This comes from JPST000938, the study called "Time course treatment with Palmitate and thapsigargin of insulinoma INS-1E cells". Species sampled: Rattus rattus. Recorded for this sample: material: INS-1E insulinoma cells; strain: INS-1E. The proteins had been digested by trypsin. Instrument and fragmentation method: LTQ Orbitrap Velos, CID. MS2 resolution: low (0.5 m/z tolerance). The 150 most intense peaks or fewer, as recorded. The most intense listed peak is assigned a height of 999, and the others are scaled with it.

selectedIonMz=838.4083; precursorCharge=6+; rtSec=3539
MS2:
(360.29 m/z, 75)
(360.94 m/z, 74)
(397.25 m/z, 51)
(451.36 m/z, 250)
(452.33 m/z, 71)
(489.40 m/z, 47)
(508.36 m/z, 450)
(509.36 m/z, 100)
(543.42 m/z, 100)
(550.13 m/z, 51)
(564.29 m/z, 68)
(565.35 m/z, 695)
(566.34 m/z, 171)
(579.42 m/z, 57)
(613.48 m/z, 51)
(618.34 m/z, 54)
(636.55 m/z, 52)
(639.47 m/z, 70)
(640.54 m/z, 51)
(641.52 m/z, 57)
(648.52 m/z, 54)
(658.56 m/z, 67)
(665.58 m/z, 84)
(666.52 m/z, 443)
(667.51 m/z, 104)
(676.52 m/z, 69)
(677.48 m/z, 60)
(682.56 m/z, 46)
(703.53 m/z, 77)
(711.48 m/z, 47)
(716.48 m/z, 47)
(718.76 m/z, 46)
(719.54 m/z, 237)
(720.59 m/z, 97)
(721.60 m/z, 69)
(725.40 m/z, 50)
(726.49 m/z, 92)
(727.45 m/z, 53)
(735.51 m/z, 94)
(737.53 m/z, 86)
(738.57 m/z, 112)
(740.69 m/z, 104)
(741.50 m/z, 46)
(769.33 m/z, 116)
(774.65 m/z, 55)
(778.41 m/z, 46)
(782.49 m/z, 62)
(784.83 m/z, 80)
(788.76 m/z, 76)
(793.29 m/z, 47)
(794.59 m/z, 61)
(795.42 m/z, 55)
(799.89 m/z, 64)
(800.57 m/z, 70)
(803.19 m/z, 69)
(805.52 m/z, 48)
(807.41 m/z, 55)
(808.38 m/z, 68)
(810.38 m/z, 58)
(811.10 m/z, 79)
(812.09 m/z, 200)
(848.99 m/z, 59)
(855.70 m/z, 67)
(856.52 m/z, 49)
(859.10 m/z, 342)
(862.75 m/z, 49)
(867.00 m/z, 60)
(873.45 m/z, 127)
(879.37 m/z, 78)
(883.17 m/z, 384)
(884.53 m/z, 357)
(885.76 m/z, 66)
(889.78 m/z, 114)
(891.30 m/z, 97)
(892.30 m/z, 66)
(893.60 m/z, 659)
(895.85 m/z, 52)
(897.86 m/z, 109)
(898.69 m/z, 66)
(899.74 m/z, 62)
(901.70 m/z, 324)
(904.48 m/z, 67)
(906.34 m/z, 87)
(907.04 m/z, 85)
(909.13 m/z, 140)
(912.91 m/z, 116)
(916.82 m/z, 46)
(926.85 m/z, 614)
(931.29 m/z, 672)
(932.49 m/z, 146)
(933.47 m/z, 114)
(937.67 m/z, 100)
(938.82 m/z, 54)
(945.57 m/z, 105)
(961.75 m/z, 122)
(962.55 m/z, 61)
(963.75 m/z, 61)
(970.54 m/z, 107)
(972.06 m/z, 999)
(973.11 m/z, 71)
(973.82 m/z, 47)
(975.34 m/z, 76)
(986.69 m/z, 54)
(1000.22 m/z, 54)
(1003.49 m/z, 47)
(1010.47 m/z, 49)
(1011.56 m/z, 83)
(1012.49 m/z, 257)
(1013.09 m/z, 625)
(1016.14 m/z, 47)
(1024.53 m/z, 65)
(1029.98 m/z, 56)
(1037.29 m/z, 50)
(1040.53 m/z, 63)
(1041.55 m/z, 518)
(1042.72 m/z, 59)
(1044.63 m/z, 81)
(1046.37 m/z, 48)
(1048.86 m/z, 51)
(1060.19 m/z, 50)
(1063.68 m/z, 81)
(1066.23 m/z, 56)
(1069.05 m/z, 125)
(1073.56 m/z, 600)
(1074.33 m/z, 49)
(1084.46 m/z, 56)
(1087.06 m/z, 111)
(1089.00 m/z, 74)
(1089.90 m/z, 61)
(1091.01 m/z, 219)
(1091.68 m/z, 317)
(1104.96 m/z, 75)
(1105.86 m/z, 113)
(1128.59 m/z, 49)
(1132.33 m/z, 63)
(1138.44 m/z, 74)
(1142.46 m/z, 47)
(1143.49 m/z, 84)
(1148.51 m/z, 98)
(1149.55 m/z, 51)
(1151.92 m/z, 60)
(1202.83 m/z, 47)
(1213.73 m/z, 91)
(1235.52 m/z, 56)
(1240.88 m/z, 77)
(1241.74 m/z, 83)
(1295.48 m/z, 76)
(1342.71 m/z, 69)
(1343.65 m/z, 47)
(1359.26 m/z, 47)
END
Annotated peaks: y1+ at 451.36, y2+ at 508.36, y2+ 13C at 509.36, y3+ at 565.35, y3+ 13C at 566.34, y4+ at 666.52, y4+ 13C at 667.51, y5-H2O+ at 719.54, y5-H2O+ 13C at 720.59, y5+ at 737.53, b9++ at 740.69, y19+++ at 812.09, b12++ at 883.17, b13++ at 931.29, b5+ at 1011.56, b24+++ at 1013.09, y8+ at 1143.49, b7+ at 1213.73, b8+ at 1342.71, b8+ 13C at 1343.65
What it could be:
#1 (itraq8)-FW(diox)EVISDEHGIDPTGTYHGDSDLQLDRISVYYNEATGGK(itraq8) (prob. 85%)
#2 anything else (prob. 15%)
Mods: an iTRAQ 8-plex tag on the N-terminus, dioxidation on W2 and an iTRAQ 8-plex tag on K39 | Monoisotopic mass: 5024.4202 Da | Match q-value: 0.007 | Protein: Tubulin beta-5 chain (Tubb5, P69897) | Residues: 20-58 | Order taken from the database: F1-I5, S6-D7, G10-D12, T14-D20, S21-Q24, L25-Y31, Y32-E34